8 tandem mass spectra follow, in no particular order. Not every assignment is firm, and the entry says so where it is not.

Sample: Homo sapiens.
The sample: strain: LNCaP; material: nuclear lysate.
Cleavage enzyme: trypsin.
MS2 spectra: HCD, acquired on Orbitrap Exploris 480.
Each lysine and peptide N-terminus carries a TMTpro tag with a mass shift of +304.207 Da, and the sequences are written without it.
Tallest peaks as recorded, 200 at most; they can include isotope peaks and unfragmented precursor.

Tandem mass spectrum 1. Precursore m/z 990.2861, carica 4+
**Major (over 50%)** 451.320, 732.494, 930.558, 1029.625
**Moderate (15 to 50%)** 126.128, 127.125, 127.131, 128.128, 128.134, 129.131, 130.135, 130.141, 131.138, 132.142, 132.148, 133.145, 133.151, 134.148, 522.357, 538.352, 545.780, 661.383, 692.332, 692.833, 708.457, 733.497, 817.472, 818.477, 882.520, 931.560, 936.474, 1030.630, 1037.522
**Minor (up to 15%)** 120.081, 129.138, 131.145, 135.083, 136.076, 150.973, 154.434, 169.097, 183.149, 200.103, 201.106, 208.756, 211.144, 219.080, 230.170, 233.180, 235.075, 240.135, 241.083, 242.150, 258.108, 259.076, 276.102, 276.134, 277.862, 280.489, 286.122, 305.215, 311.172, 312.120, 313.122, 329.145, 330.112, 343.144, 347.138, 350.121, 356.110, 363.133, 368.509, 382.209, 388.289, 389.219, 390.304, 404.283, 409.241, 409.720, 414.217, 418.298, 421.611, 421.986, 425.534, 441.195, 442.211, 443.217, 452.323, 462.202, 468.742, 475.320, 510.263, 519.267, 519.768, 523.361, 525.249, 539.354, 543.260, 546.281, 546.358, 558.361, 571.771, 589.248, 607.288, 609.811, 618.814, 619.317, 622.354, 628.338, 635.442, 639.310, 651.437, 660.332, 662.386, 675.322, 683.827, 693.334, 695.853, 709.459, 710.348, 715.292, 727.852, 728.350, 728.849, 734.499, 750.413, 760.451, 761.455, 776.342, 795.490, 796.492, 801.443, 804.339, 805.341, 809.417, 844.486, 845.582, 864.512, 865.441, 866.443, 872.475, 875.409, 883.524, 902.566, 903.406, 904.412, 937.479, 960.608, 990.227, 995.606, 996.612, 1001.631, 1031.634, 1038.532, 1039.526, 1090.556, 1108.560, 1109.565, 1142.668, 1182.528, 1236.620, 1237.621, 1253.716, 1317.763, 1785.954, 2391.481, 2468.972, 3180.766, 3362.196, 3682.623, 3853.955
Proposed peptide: IQDVGLVPM(ox)GGVMSGAVPAAAAQEAVEEDIPIAK (prob. 0.45) / IQDVGLVPMGGVM(ox)SGAVPAAAAQEAVEEDIPIAK (prob. 0.45)
Too few site-determining ions to place the modification firmly.
Fragment annotation (top candidate):
126.128	tag reporter
127.125	tag reporter
127.131	tag reporter
128.128	tag reporter
128.134	tag reporter
129.131	tag reporter
129.138	tag reporter
130.135	tag reporter
130.141	tag reporter
131.138	tag reporter
131.145	tag reporter
132.142	tag reporter
132.148	tag reporter
133.145	tag reporter
133.151	tag reporter
134.148	tag reporter
169.097	int(PA)
183.149	int(IP-CO)
200.103	int(AQ)
211.144	int(IP)
219.080	int(MS)
240.135	int(PAA)
258.108	int(QE)
276.102	int(MSG)
305.215	tag ion
311.172	int(PAAA)
329.145	int(AQE)
347.138	int(MSGA)
382.209	int(PAAAA)
390.304	a1+
418.298	b1+
451.320	y1+
452.323	y1+ 13C
510.263	int(PAAAAQ)
522.357	y2+
523.361	y2+ 13C
546.358	b2+
589.248	int(PM(ox)GGVM)
635.442	y3+
661.383	b3+
662.386	b3+ 13C
732.494	y4+
733.497	y4+ 13C
734.499	y4+ 13C2
750.413	y11-H2O++
760.451	b4+
761.455	b4+ 13C
817.472	b5+
818.477	b5+ 13C
845.582	y5+
902.566	a6+
930.558	b6+
931.560	b6+ 13C
960.608	y6+
1001.631	a7+
1029.625	b7+
1030.630	b7+ 13C
1031.634	b7+ 13C2
1317.763	y9+

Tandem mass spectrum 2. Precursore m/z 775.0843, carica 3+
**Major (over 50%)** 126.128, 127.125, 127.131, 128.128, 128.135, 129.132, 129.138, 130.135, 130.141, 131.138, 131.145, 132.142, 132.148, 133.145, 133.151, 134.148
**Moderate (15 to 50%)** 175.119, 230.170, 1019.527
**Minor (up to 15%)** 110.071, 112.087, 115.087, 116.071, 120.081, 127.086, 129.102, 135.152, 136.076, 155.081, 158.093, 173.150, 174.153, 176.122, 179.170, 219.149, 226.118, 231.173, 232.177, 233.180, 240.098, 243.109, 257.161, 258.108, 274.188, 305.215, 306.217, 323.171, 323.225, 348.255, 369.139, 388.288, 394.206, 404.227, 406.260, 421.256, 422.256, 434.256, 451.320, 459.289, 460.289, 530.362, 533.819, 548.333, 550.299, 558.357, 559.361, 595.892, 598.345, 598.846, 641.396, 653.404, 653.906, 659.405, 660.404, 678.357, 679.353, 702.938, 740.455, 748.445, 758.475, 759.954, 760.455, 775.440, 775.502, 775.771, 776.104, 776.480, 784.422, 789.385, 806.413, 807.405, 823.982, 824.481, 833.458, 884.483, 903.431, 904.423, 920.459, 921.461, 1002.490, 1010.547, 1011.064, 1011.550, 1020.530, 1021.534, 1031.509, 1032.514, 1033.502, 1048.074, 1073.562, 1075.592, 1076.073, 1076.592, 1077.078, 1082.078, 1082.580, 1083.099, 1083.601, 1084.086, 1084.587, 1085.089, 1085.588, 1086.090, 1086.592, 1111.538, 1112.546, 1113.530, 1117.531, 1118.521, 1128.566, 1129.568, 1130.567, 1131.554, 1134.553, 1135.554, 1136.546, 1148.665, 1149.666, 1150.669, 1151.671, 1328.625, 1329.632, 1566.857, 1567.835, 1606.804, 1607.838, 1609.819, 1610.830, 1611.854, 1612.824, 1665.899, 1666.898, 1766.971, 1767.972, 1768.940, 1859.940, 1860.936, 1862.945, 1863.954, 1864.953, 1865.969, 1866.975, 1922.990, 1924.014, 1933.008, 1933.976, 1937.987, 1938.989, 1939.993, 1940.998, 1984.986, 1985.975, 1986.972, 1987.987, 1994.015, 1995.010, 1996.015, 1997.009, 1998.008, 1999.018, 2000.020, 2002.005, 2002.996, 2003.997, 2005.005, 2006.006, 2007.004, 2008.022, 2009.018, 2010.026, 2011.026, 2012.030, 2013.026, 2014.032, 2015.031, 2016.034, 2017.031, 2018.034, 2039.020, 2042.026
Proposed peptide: EEKAEPPQAMNALMR (prob. 0.90)
Elemental formula: C87[13C]14H169N23[15N]4O30S2 | Precursor mass error: -0.5 ppm
Fragment annotation:
112.087	Imm-R-NH3
126.128	tag reporter
127.125	tag reporter
127.131	tag reporter
128.128	tag reporter
128.135	tag reporter
129.132	tag reporter
129.138	tag reporter
130.135	tag reporter
130.141	tag reporter
131.138	tag reporter
131.145	tag reporter
132.142	tag reporter
132.148	tag reporter
133.145	tag reporter
133.151	tag reporter
134.148	tag reporter
135.152	tag reporter
158.093	y1-NH3+
175.119	y1+
176.122	y1+ 13C
305.215	tag ion
306.217	tag ion 13C
406.260	a1+
434.256	b1+
533.819	b4++
598.345	b5++
598.846	b5++ 13C
789.385	y7-NH3+
806.413	y7+
1031.509	y9+
1032.514	y9+ 13C
1111.538	y10-NH3+
1112.546	y10-NH3+ 13C
1128.566	y10+
1129.568	y10+ 13C
1130.567	y10+ 13C2
1328.625	y12+
1329.632	y12+ 13C

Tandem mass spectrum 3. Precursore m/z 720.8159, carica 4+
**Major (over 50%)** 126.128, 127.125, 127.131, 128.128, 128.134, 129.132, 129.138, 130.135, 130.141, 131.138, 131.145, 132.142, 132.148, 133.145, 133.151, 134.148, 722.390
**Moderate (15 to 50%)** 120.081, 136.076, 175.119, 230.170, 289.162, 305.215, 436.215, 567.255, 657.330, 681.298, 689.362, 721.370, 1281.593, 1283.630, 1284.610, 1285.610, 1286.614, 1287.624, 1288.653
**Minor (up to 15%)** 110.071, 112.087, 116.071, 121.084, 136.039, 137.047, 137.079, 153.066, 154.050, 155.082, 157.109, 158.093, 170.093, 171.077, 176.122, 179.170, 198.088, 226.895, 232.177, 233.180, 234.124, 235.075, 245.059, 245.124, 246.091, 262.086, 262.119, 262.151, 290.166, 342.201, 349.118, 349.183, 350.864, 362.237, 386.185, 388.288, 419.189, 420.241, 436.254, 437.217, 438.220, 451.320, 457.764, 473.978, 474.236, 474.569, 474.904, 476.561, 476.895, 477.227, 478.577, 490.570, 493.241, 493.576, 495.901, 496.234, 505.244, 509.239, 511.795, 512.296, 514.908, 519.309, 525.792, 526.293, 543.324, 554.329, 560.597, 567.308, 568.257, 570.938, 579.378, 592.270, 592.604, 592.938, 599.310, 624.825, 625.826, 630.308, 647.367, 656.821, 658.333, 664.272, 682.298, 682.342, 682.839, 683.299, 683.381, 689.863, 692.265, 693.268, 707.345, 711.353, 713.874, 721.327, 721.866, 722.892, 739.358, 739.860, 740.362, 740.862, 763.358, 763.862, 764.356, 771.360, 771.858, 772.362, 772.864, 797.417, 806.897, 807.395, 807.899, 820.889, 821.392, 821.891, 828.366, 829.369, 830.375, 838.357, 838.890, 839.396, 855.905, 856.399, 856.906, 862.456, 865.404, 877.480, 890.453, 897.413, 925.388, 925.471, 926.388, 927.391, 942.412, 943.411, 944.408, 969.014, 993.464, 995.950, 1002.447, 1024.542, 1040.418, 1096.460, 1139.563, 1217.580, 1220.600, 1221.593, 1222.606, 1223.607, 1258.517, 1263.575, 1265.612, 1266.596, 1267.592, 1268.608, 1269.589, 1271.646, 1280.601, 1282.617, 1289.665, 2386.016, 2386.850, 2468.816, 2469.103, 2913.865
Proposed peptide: GPPSRGGHM(ox)DDGGYSM(ox)NFNMSSSR (prob. 0.99)
Elemental formula: C110[13C]7H179N35[15N]2O42S3 | Precursor mass error: -0.0 ppm
Fragment annotation:
110.071	Imm-H
112.087	Imm-R-NH3
120.081	Imm-F
121.084	Imm-F 13C
126.128	tag reporter
127.125	tag reporter
127.131	tag reporter
128.128	tag reporter
128.134	tag reporter
129.132	tag reporter
129.138	tag reporter
130.135	tag reporter
130.141	tag reporter
131.138	tag reporter
131.145	tag reporter
132.142	tag reporter
132.148	tag reporter
133.145	tag reporter
133.151	tag reporter
134.148	tag reporter
136.076	Imm-Y
137.079	Imm-Y 13C
157.109	y1-H2O+
158.093	y1-NH3+
175.119	y1+
176.122	y1+ 13C
245.124	y2-NH3+
262.151	y2+
305.215	tag ion
349.118	int(SM(ox)N)
349.183	y3+
350.864	b8+++
362.237	b1+
419.189	y4-NH3+
420.241	b6-NH3++
436.215	y4+
437.217	y4+ 13C
438.220	y4+ 13C2
476.561	b11+++
476.895	b11+++ 13C
477.227	b11+++ 13C2
525.792	b8++
526.293	b8++ 13C
567.255	y5+
568.257	y5+ 13C
599.310	b9++
656.821	b10++
664.272	y6-NH3+
681.298	y6+
682.298	y6+ 13C
683.299	y6+ 13C2
771.360	b13++
828.366	y7+
829.369	y7+ 13C
830.375	y7+ 13C2
925.388	y8-NH3+
926.388	y8-NH3+ 13C
927.391	y8-NH3+ 13C2
942.412	y8+
943.411	y8+ 13C
944.408	y8+ 13C2

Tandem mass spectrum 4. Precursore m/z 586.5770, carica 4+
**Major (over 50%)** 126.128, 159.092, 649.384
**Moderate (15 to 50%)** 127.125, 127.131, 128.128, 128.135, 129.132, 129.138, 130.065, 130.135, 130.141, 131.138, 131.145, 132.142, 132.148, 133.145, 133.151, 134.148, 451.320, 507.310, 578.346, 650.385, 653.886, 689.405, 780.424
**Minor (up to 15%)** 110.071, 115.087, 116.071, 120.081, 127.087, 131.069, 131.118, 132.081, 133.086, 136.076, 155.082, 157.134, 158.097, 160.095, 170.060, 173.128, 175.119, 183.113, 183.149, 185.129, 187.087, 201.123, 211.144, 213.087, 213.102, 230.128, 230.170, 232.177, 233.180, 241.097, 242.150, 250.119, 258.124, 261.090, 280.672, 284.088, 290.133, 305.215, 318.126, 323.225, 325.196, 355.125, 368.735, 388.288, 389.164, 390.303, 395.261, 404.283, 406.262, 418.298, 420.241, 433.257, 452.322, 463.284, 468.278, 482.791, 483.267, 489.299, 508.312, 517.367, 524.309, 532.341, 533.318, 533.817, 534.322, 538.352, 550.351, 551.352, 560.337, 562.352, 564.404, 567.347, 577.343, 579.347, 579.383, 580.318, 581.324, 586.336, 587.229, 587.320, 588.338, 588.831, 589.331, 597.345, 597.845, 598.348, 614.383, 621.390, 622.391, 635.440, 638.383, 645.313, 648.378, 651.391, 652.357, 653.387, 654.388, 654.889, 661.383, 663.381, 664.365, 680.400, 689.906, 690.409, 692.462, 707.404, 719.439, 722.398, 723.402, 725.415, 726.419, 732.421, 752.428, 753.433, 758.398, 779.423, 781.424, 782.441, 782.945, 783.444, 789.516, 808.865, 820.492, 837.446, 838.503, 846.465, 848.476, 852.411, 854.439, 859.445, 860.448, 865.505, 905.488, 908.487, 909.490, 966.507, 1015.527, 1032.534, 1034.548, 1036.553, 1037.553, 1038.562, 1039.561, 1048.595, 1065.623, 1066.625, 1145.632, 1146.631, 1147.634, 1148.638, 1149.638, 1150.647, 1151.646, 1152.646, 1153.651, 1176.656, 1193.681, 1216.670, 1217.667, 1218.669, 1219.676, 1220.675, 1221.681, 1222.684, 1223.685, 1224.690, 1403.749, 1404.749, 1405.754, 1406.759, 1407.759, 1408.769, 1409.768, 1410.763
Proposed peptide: TTAAMWALQTVEKER (prob. 0.99)
Elemental formula: C91[13C]14H173N23[15N]4O30S | Precursor mass error: -5.3 ppm
Fragment annotation:
126.128	tag reporter
127.125	tag reporter
127.131	tag reporter
128.128	tag reporter
128.135	tag reporter
129.132	tag reporter
129.138	tag reporter
130.135	tag reporter
130.141	tag reporter
131.138	tag reporter
131.145	tag reporter
132.142	tag reporter
132.148	tag reporter
133.145	tag reporter
133.151	tag reporter
134.148	tag reporter
157.134	int(AL-CO)
159.092	Imm-W
160.095	Imm-W 13C
173.128	int(TV-CO)
175.119	y1+
183.113	int(TV-H2O)
185.129	int(AL)
201.123	int(TV)
230.128	int(WA-CO)
242.150	int(LQ)
258.124	int(WA)
290.133	int(MW-CO)
305.215	tag ion
318.126	int(MW)
368.735	y3++
389.164	int(AMW)
406.262	b1+
433.257	y4++
482.791	y5++
489.299	b2-H2O+
507.310	b2+
508.312	b2+ 13C
524.309	y6-H2O++
533.318	y6++
533.817	y6++ 13C
534.322	y6++ 13C2
550.351	a3+
560.337	b3-H2O+
562.352	int(EK)
578.346	b3+
579.347	b3+ 13C
588.338	y7-H2O++
588.831	y7-NH3++
589.331	y7-NH3++ 13C
597.345	y7++
597.845	y7++ 13C
598.348	y7++ 13C2
621.390	a4+
622.391	a4+ 13C
649.384	b4+
650.385	b4+ 13C
651.391	b4+ 13C2
653.886	y8++
654.388	y8++ 13C
654.889	y8++ 13C2
680.400	y9-H2O++
689.405	y9++
689.906	y9++ 13C
690.409	y9++ 13C2
719.439	y3-NH3+
752.428	a5+
753.433	a5+ 13C
780.424	b5+
781.424	b5+ 13C
782.441	y10++
782.945	y10++ 13C
783.444	y10++ 13C2
848.476	y4-NH3+
865.505	y4+
966.507	b6+
1048.595	y6-NH3+
1065.623	y6+
1066.625	y6+ 13C
1176.656	y7-NH3+
1193.681	y7+

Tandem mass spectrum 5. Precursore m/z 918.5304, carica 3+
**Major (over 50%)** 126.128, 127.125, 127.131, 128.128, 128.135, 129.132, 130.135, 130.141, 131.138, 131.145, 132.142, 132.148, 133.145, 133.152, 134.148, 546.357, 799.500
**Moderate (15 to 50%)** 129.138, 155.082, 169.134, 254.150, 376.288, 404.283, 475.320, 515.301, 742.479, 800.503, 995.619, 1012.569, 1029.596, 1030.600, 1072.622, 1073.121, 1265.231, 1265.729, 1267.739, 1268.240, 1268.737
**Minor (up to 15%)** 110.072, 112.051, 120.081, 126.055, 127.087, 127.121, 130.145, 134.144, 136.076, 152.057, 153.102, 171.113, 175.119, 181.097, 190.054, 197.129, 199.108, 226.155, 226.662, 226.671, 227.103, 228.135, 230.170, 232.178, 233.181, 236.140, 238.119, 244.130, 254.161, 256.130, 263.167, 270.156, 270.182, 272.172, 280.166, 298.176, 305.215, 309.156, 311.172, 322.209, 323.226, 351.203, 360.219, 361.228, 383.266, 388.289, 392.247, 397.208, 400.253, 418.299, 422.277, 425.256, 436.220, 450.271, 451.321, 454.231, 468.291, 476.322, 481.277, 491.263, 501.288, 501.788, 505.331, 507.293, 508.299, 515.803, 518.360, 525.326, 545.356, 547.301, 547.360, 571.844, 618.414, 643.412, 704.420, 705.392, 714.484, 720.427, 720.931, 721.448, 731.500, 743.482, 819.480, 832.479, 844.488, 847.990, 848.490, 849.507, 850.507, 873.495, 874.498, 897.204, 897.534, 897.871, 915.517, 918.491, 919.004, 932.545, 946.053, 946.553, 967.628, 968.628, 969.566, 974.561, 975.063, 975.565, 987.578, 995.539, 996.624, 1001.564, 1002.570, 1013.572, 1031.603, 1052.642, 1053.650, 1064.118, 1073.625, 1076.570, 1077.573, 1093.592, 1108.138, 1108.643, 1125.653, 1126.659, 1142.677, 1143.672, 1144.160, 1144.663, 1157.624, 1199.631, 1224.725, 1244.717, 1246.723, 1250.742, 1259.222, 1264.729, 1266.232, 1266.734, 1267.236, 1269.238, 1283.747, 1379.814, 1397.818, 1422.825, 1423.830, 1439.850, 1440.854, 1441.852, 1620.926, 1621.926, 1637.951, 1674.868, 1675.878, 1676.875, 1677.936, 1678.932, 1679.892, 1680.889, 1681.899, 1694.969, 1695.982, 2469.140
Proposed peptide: VAAPVGPVGPTPTVLPM(ox)GAPVPRPR (prob. 0.99)
Elemental formula: C119[13C]7H210N32[15N]2O32S | Precursor mass error: -1.9 ppm
Fragment annotation:
126.128	tag reporter
127.121	tag reporter
127.125	tag reporter
127.131	tag reporter
128.128	tag reporter
128.135	tag reporter
129.132	tag reporter
129.138	tag reporter
130.135	tag reporter
130.141	tag reporter
130.145	tag reporter
131.138	tag reporter
131.145	tag reporter
132.142	tag reporter
132.148	tag reporter
133.145	tag reporter
133.152	tag reporter
134.144	tag reporter
134.148	tag reporter
175.119	y1+
238.119	int(GPT-H2O)
254.150	int(PVG)
254.161	y2-H2O+
256.130	int(GPT)
263.167	y4++
272.172	y2+
280.166	int(PTV-H2O)
298.176	int(PTV)
305.215	tag ion
311.172	int(GPVG)
351.203	int(PVGP)
361.228	y6++
376.288	a1+
397.208	int(PTPT)
404.283	b1+
425.256	y8++
450.271	int(PVGPV)
475.320	b2+
476.322	b2+ 13C
507.293	int(PVGPVG)
515.301	y10-CH4SO++
515.803	y10-CH4SO++ 13C
518.360	a3+
525.326	y4+
546.357	b3+
547.301	y10++
547.360	b3+ 13C
643.412	b4+
704.420	y6-NH3+
714.484	a5+
721.448	y6+
742.479	b5+
743.482	b5+ 13C
799.500	b6+
800.503	b6+ 13C
832.479	y8-NH3+
849.507	y8+
850.507	y8+ 13C
897.204	precursor-CH4SO+++
897.534	precursor-CH4SO+++ 13C
897.871	precursor-CH4SO+++ 13C2
932.545	y9-CH4SO+
967.628	a8+
968.628	a8+ 13C
995.619	b8+
996.624	b8+ 13C
1029.596	y10-CH4SO+
1030.600	y10-CH4SO+ 13C
1031.603	y10-CH4SO+ 13C2
1052.642	b9+
1053.650	b9+ 13C
1076.570	y10-NH3+
1077.573	y10-NH3+ 13C
1093.592	y10+
1142.677	y11-CH4SO+
1143.672	y11-CH4SO+ 13C
1250.742	b11+
1439.850	y14-CH4SO+
1440.854	y14-CH4SO+ 13C
1441.852	y14-CH4SO+ 13C2
1637.951	y16-CH4SO+
1694.969	y17-CH4SO+
1695.982	y17-CH4SO+ 13C

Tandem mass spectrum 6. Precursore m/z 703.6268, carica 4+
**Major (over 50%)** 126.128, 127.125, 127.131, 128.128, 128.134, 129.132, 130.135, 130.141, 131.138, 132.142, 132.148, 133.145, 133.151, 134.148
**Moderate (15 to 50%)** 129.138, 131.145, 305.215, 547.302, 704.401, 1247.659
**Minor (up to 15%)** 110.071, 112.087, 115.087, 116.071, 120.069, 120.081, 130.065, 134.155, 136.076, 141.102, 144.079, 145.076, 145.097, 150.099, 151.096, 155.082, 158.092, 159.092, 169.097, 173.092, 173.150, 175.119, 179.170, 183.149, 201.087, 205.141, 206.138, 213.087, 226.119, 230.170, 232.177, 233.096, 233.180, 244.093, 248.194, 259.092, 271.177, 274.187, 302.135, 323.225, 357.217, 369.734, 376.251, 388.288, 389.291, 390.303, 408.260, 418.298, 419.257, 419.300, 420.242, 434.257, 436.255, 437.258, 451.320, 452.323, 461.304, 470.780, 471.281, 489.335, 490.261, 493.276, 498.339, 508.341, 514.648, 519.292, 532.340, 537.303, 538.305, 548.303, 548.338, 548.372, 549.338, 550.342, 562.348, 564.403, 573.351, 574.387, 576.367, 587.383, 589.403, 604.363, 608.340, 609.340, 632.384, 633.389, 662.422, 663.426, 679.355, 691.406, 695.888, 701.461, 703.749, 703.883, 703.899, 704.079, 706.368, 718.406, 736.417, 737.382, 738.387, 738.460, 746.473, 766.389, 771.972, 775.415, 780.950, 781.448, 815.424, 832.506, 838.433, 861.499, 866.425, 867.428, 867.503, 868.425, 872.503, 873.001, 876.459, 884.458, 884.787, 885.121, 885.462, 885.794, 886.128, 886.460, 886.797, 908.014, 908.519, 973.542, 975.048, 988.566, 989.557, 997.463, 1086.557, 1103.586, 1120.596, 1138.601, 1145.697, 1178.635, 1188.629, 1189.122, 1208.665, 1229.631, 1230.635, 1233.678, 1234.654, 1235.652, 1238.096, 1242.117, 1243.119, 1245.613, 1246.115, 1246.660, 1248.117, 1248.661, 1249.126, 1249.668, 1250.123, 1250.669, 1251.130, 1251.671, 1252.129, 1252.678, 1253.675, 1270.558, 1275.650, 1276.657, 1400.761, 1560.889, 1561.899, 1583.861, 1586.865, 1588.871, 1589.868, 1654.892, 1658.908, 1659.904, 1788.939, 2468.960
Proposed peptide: MTAEEMASDELKEMRK (prob. 0.99)
Elemental formula: C100[13C]21H206N24[15N]6O38S3 | Precursor mass error: -0.6 ppm
Fragment annotation:
112.087	Imm-R-NH3
126.128	tag reporter
127.125	tag reporter
127.131	tag reporter
128.128	tag reporter
128.134	tag reporter
129.132	tag reporter
129.138	tag reporter
130.135	tag reporter
130.141	tag reporter
131.138	tag reporter
131.145	tag reporter
132.142	tag reporter
132.148	tag reporter
133.145	tag reporter
133.151	tag reporter
134.148	tag reporter
134.155	tag reporter
305.215	tag ion
369.734	y3++
408.260	a1+
434.257	y4++
436.255	b1+
437.258	b1+ 13C
451.320	y1+
452.323	y1+ 13C
514.648	y7+++
519.292	b2-H2O+
537.303	b2+
538.305	b2+ 13C
608.340	b3+
609.340	b3+ 13C
737.382	b4+
738.387	b4+ 13C
738.460	y3+
838.433	a5+
866.425	b5+
867.428	b5+ 13C
867.503	y4+
868.425	b5+ 13C2
872.503	y9++
873.001	y9++ 13C
908.014	y10++
908.519	y10++ 13C
973.542	y11++
997.463	b6+
1188.629	y15++
1189.122	y15++ 13C
1270.558	b9+

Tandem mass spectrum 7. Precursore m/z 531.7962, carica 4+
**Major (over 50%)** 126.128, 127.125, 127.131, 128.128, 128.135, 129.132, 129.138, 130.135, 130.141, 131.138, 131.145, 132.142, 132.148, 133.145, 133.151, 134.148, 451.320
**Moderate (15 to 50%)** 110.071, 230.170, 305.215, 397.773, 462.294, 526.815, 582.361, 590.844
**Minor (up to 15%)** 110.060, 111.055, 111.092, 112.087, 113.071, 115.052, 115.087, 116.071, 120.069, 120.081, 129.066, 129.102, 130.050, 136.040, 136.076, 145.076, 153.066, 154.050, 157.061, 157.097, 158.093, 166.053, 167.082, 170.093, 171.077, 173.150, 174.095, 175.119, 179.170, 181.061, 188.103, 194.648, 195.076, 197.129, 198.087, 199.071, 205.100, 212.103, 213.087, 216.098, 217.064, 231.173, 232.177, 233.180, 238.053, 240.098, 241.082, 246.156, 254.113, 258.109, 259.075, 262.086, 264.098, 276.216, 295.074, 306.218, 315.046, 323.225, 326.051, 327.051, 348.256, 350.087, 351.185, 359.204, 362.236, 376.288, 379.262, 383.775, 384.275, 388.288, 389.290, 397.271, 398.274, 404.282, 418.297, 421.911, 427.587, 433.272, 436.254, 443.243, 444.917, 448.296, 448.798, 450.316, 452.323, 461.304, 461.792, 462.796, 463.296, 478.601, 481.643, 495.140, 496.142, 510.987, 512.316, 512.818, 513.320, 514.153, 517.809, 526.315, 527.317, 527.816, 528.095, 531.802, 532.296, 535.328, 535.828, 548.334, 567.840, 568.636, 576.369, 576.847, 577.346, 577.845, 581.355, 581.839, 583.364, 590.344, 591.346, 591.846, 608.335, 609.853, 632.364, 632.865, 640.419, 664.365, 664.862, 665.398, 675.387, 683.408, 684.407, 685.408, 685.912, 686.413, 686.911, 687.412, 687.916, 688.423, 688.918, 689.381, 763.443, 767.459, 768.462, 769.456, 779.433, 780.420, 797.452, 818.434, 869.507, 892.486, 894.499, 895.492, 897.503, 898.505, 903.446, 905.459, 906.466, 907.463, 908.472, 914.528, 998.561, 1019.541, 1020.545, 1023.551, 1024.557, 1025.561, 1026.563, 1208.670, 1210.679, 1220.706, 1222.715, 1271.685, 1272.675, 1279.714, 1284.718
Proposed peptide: GKEEQM(ox)NTMK (prob. 0.99)
Elemental formula: C71[13C]21H157N17[15N]6O28S2 | Precursor mass error: +1.0 ppm
Fragment annotation:
126.128	tag reporter
127.125	tag reporter
127.131	tag reporter
128.128	tag reporter
128.135	tag reporter
129.132	tag reporter
129.138	tag reporter
130.135	tag reporter
130.141	tag reporter
131.138	tag reporter
131.145	tag reporter
132.142	tag reporter
132.148	tag reporter
133.145	tag reporter
133.151	tag reporter
134.148	tag reporter
188.103	int(NT-CO)
198.087	int(NT-H2O)
216.098	int(NT)
240.098	int(EQ-H2O)
258.109	int(EQ)
262.086	int(M(ox)N)
305.215	tag ion
306.218	tag ion 13C
362.236	b1+
397.773	b2++
398.274	b2++ 13C
451.320	y1+
452.323	y1+ 13C
462.294	b3++
462.796	b3++ 13C
463.296	b3++ 13C2
517.809	b4-H2O++
526.815	b4++
527.317	b4++ 13C
527.816	b4++ 13C2
581.839	b5-H2O++
582.361	y2+
583.364	y2+ 13C
590.844	b5++
591.346	b5++ 13C
591.846	b5++ 13C2
664.365	b6++
664.862	b6++ 13C
665.398	y3-H2O+
683.408	y3+
684.407	y3+ 13C
779.433	y4-H2O+
780.420	y4-NH3+
797.452	y4+

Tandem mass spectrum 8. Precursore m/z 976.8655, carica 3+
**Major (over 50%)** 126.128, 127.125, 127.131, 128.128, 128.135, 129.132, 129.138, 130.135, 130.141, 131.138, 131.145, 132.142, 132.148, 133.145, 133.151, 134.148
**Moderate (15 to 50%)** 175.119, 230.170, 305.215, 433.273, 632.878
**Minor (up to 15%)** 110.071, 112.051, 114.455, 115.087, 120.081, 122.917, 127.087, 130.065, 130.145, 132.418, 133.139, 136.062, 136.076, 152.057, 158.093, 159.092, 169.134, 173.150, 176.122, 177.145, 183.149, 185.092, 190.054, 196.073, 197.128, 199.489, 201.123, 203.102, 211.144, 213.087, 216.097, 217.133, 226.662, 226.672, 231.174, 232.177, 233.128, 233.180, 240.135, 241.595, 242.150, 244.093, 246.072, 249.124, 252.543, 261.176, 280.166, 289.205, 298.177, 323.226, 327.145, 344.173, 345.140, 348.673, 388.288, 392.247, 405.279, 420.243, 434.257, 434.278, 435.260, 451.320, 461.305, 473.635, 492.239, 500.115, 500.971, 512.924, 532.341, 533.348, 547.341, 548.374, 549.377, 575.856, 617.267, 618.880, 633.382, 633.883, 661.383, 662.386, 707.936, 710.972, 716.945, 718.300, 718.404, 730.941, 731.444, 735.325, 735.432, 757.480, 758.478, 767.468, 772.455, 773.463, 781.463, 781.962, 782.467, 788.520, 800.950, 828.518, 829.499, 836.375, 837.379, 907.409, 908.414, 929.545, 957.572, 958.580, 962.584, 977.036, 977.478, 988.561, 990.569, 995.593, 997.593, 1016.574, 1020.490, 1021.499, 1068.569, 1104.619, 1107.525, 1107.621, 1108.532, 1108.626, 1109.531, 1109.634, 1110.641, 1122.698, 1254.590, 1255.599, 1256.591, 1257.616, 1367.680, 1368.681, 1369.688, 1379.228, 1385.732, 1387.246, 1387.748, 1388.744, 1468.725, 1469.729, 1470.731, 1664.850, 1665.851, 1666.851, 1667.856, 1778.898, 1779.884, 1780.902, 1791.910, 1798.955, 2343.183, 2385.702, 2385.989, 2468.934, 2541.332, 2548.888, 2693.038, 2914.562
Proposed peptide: QVEGKNPVTIFSLATNEMWR (prob. 0.99)
Elemental formula: C119[13C]14H212N30[15N]4O37S | Precursor mass error: -2.7 ppm
Fragment annotation:
120.081	Imm-F
126.128	tag reporter
127.125	tag reporter
127.131	tag reporter
128.128	tag reporter
128.135	tag reporter
129.132	tag reporter
129.138	tag reporter
130.135	tag reporter
130.141	tag reporter
130.145	tag reporter
131.138	tag reporter
131.145	tag reporter
132.142	tag reporter
132.148	tag reporter
133.139	tag reporter
133.145	tag reporter
133.151	tag reporter
134.148	tag reporter
158.093	y1-NH3+
159.092	Imm-W
175.119	y1+
176.122	y1+ 13C
280.166	int(PVT-H2O)
298.177	int(PVT)
305.215	tag ion
344.173	y2-NH3+
345.140	int(TNE)
405.279	a1+
433.273	b1+
434.278	b1+ 13C
492.239	y3+
532.341	b2+
533.348	b2+ 13C
575.856	b5++
632.878	b6++
633.382	b6++ 13C
633.883	b6++ 13C2
661.383	b3+
662.386	b3+ 13C
718.300	y5-NH3+
718.404	b4+
730.941	b8++
731.444	b8++ 13C
735.325	y5+
772.455	b9-H2O++
781.463	b9++
781.962	b9++ 13C
782.467	b9++ 13C2
829.499	b10-NH3++
836.375	y6+
837.379	y6+ 13C
907.409	y7+
908.414	y7+ 13C
1020.490	y8+
1021.499	y8+ 13C
1107.525	y9+
1108.532	y9+ 13C
1109.531	y9+ 13C2
1254.590	y10+
1255.599	y10+ 13C
1256.591	y10+ 13C2
1367.680	y11+
1368.681	y11+ 13C
1369.688	y11+ 13C2
1468.725	y12+
1469.729	y12+ 13C
1470.731	y12+ 13C2
1664.850	y14+
1665.851	y14+ 13C
1666.851	y14+ 13C2
1667.856	y14+ 13C3
1778.898	y15+